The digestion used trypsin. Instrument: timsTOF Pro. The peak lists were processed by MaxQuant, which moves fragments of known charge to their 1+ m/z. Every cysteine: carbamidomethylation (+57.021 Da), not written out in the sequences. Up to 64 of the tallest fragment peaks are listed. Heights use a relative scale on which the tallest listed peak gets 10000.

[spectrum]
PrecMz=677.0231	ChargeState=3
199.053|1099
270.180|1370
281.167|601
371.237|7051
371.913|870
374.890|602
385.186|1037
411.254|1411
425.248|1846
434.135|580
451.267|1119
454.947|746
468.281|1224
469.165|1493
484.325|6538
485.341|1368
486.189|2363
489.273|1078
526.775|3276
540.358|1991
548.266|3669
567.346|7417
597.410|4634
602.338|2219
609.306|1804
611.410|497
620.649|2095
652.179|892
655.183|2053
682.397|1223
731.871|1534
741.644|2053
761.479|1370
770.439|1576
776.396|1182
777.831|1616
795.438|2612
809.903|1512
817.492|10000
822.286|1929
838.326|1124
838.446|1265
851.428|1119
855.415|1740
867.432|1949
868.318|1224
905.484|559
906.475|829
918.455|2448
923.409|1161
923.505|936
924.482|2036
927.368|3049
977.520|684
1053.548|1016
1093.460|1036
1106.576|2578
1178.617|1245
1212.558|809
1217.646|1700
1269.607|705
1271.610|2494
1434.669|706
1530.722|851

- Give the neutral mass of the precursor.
  Take the m/z, subtract 1.00728, multiply what remains by 3, and you get 2028.047 Da.

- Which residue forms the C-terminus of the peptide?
  R (arginine).

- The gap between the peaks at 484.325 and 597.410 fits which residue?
  Subtraction gives 113.085, which matches the residue mass of leucine or isoleucine (L/I) (113.084).

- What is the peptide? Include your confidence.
  PSIIGVNNQECGYILPVR
Chance of being right: 99%

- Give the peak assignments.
  270.180 a3
371.237 y3
385.186 int GVNN
411.254 b4
468.281 b5
484.325 y4
489.273 y8(2+)
567.346 b6
597.410 y5
609.306 y10-NH3(2+)
731.871 y12(2+)
795.438 b8
809.903 y14(2+)
817.492 y7
905.484 b9-H2O
906.475 b9-NH3
923.505 b9
977.520 y8
1106.576 y9
1212.558 b11
1269.607 b12

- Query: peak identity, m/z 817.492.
  At m/z 817.492 the ion is y7, which denotes the last 7 residues (GYILPVR), charge 1+.

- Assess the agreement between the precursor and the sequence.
  With a calculated m/z of 677.0227, the error comes to +0.6 ppm.

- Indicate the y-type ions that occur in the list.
  y3, y4, y5, y7, y8, y9, y12 and y14.